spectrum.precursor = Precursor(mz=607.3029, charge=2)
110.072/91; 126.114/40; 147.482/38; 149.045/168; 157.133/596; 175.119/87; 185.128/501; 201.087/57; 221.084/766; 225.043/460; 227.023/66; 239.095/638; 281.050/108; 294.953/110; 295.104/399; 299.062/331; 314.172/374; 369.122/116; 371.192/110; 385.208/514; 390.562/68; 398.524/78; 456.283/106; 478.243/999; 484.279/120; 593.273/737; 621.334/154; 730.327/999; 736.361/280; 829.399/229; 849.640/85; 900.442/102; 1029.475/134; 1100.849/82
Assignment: AIEAVHN(deam)TAMR
Probability correct: 99%
Share of listed intensity explained: 62%
Cleavages seen: 7 of 10
Taxon: Homo sapiens
Order not shown by the fragments: A1-I2, T8-M10
Peak identities: y6 730.327, y4 478.243, y5 593.273, a2 157.133, b4 385.208, b2 185.128, b3 314.172, b7 736.361, y7 829.399, b6 621.334, y9 1029.475, b5 484.279, a5 456.283, y8 900.442, imm. H 110.072, y1 175.119, EA internal 201.087

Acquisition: The sample under study is from Homo sapiens. The enzyme used for digestion was trypsin. MS2 fragmentation method: HCD.